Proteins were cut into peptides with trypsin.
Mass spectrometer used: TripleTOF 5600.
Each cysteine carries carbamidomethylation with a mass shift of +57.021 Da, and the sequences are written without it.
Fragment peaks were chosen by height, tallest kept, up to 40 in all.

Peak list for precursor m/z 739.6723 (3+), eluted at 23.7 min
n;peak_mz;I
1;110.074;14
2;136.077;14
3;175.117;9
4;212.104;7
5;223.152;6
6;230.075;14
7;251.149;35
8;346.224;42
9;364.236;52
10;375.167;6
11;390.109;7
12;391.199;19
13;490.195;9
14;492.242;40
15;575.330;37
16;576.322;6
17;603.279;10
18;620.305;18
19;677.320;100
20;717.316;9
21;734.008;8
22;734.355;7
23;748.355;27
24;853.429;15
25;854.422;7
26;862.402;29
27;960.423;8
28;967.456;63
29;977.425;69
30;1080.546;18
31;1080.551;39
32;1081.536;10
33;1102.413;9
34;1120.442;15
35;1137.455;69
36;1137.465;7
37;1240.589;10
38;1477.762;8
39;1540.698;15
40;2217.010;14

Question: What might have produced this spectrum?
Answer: HLLPNYDNLCDNAGQTTDR
Probability: 99%

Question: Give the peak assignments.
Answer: 110.074 -> imm. H, 136.077 -> imm. Y, 175.117 -> y1, 212.104 -> internal-PN, 223.152 -> a2, 230.075 -> internal-DN, 251.149 -> b2, 346.224 -> b3-H2O, 364.236 -> b3, 375.167 -> internal-PNY, 390.109 -> internal-CDN, 391.199 -> y3, 490.195 -> internal-PNYD, 492.242 -> y4, 575.330 -> b5, 603.279 -> y5-NH3, 620.305 -> y5, 677.320 -> y6, 717.316 -> internal-PNYDNL, 734.008 -> p-NH3+++, 748.355 -> y7, 853.429 -> b7, 862.402 -> y8, 967.456 -> b8, 977.425 -> y9, 1080.546 -> b9, 1120.442 -> y10-NH3, 1137.455 -> y10, 1240.589 -> b10, 1540.698 -> b13, 2217.010 -> p

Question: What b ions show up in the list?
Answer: b2, b3, b5, b7, b8, b9, b10 and b13.

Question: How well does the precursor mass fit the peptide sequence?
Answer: The theoretical m/z is 739.6712, which gives an error of +1.5 ppm.